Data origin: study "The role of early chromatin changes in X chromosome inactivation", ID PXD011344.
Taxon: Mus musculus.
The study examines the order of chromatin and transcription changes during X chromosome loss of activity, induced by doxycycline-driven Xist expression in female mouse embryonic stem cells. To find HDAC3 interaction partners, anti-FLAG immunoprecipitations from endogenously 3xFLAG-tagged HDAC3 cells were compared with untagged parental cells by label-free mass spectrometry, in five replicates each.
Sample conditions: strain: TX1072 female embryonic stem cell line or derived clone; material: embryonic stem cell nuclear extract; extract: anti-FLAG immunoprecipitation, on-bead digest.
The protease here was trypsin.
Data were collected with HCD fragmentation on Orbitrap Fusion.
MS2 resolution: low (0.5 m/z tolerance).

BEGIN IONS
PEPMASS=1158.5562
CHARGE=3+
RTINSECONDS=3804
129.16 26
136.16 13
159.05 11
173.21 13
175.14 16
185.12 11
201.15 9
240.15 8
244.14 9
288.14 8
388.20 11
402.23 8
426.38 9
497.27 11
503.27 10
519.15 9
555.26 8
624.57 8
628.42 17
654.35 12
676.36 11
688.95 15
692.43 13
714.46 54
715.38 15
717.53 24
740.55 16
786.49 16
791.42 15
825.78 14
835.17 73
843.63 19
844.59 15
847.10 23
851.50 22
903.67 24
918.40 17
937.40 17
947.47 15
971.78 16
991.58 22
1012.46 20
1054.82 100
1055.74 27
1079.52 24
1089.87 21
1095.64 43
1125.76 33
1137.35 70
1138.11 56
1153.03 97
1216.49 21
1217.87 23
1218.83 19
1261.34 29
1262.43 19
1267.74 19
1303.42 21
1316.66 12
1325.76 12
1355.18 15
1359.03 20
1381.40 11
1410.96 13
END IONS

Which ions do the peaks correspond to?
y1+ = 175.14, y3+ = 402.23, y7++ = 426.38, y9++ = 497.27, y10++ = 555.26, b11++ = 624.57, y11++ = 628.42, b12++ = 688.95, b6+ = 692.43, y6+ = 714.46, y6+ M+1 = 715.38, b13++ = 717.53, y14++ = 786.49, y15++ = 835.17, b15++ = 847.10, y7+ = 851.50, b16++ = 903.67, b8+ = 918.40, y30+++ = 1125.76, b23-H2O++ = 1267.74

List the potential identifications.
VRAAM[+15.9949]FPETLDEGMQIPSTQFDAAHPTNVQR - 0.98

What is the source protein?
Catenin beta-1 (Ctnnb1, Q02248), residues 94 to 124.

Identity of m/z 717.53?
m/z 717.53 is assigned as b13++, that is, the first 13 residues (VRAAMFPETLDEG), charge 2+.